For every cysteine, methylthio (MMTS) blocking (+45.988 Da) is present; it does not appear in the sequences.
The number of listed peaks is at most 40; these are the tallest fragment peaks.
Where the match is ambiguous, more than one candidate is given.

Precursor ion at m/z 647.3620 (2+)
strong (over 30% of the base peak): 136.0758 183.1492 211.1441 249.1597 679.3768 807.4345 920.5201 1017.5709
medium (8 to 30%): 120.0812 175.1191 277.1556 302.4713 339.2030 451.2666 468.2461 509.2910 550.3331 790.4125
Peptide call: LYPLQEVYIR
How sure: 99%
Alternatives: none
Modified residues: none
Elemental formula: C62H96N14O16
Calculated monoisotopic mass: 1292.7129 Da
Share of listed intensity explained: 97%
Bonds covered: 7 of 9
Species: Caenorhabditis elegans
Ions assigned: 136.0758 (imm Y) | 175.1191 (y1) | 183.1492 (int PL-CO) | 211.1441 (int PL) | 249.1597 (a2) | 277.1556 (b2) | 339.2030 (int PLQ) | 451.2666 (y3) | 468.2461 (int PLQE) | 509.2910 (y8^2+) | 550.3331 (y4) | 679.3768 (y5) | 790.4125 (y6-NH3) | 807.4345 (y6) | 920.5201 (y7) | 1017.5709 (y8)

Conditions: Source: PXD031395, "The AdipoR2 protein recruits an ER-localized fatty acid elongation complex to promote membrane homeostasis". Species listed for the study: Caenorhabditis elegans and Homo sapiens. Recorded for this sample: material: whole worms; genotype: HA::PAQR-2 (endogenous tag); extract: anti-HA immunoprecipitate; method: Q Exactive HF, HCD. Cleaved with trypsin. Tandem mass spectra were obtained by HCD.